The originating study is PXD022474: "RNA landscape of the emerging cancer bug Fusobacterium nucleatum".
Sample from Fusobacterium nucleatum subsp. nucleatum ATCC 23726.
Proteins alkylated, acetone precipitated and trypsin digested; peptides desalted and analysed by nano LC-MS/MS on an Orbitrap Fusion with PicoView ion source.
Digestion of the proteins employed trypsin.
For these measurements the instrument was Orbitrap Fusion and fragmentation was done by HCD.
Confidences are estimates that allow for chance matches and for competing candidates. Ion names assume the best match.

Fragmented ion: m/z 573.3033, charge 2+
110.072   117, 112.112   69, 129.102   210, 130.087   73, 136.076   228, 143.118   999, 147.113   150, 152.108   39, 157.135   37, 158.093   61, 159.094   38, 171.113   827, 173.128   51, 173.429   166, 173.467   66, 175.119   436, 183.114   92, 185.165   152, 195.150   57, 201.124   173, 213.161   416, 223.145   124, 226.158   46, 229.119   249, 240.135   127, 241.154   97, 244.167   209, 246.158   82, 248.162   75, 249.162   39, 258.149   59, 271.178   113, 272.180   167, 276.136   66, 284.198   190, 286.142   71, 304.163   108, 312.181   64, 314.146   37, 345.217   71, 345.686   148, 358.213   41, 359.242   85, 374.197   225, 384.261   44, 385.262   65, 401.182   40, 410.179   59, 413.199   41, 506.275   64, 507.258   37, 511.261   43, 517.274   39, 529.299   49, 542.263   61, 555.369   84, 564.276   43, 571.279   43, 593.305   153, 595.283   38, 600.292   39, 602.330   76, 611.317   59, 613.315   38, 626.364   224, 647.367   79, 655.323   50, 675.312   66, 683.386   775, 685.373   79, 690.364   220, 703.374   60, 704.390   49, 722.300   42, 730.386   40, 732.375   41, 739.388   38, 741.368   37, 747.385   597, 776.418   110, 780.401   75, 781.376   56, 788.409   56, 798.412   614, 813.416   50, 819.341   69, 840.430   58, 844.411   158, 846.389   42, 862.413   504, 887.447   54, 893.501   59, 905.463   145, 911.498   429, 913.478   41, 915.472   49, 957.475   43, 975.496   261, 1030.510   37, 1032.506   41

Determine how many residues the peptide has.
Number of residues: 11.

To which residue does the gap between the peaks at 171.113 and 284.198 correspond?
Here the gap is 113.085, a match for leucine or isoleucine (L/I) with its residue mass of 113.084.

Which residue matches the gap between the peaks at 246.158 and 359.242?
The separation is 113.084, consistent with leucine or isoleucine (L/I) at residue mass 113.084.

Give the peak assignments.
175.12 → y1+
246.16 → y2+
359.24 → y3+
506.28 → y4+
593.31 → y5+
690.36 → y6+
345.69 → y6++
747.39 → y7+
374.20 → y7++
862.41 → y8+
975.50 → y9+
171.11 → b2+
284.20 → b3+
158.09 → y1-NH3+
626.36 → y6-CH4SO+
683.39 → y7-CH4SO+
798.41 → y8-CH4SO+
844.41 → y8-H2O+
911.50 → y9-CH4SO+
143.12 → a2+
286.14 → int LDG

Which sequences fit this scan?
AVLDGPSM(+15.99)IAR
Match probability: 0.99
Alternative assignments: nothing close

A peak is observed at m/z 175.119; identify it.
For m/z 175.119, the assignment is y1+: the last residue (R), charge 1+.

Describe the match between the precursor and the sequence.
Expected m/z 573.3028; deviation +0.9 ppm.

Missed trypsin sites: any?
No.